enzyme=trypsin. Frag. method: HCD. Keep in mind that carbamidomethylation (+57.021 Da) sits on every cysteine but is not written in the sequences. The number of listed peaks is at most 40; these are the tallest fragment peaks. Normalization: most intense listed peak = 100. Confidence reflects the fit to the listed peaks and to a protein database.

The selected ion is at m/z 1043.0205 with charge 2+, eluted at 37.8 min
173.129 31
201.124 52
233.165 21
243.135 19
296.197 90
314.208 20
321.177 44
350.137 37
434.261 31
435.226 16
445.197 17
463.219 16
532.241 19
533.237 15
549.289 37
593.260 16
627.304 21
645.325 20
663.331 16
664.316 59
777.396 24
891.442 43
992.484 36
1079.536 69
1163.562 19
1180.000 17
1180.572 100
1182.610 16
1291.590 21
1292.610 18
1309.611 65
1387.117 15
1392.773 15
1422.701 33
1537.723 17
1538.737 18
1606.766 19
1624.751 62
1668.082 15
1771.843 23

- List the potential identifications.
  ISIFSDLETSTNIDDISSK
ID confidence: 99%

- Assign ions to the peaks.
  321.177 is y3 +SSK; 434.261 is y4 +I; 549.289 is y5 +D; 664.316 is y6 +D; 777.396 is y7 +I; 891.442 is y8 +N; 992.484 is y9 +T; 1180.572 is y11 +TS; 1309.611 is y12 +E; 1422.701 is y13 +L; 1537.723 is y14 +D; 1624.751 is y15 +S; 201.124 is b2 +IS; 314.208 is b3 +I; 663.331 is b6 +FSD; 296.197 is b3-H2O; 645.325 is b6-H2O; 173.129 is a2; 243.135 is internal LE; 350.137 is internal FSD; 435.226 is internal SIFS; 463.219 is internal IFSD; 1538.737 is y14 iso1

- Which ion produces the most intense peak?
  It is y11 at m/z 1180.572: the last 11 residues (TSTNIDDISSK), charge 1+.

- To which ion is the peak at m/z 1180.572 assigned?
  The peak at m/z 1180.572 belongs to y11, i.e. the last 11 residues (TSTNIDDISSK), charge 1+.